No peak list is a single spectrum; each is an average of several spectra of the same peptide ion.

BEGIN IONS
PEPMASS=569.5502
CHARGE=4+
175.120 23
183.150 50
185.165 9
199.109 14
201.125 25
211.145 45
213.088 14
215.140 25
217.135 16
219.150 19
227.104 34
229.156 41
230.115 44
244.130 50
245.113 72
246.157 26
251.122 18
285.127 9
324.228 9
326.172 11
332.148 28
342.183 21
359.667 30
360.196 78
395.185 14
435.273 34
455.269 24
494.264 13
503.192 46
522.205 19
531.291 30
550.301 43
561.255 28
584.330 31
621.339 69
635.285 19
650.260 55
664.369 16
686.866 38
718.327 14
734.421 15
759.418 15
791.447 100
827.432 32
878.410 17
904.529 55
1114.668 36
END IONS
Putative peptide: MFENITAAPADPILGLADLFR
Confidence in the match: high, 99%
Modified residues: none; Elemental formula: C104H163N25O30S; Theoretical neutral mass: 2274.1718 Da; Protein match: Aspartate aminotransferase (aspC, P00509); Location: 1-21; Order not fixed by the main ion series: M1-N4, T6-A8, P9-D11, P12-I13, L19-F20
Assignments: y1 = 175.120, y3 = 435.273, y4 = 550.301, y5 = 621.339, y6 = 734.421, y7 = 791.447, y8 = 904.529, y10 = 1114.668, b4 = 522.205, b5 = 635.285, b8 = 878.410, b6-H2O = 718.327, a2 = 251.122, internal TAA = 244.130, internal PIL = 324.228, internal DPI = 326.172, internal PADPI = 494.264

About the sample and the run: The sample was obtained from Escherichia coli. The peptide ions were fragmented by HCD.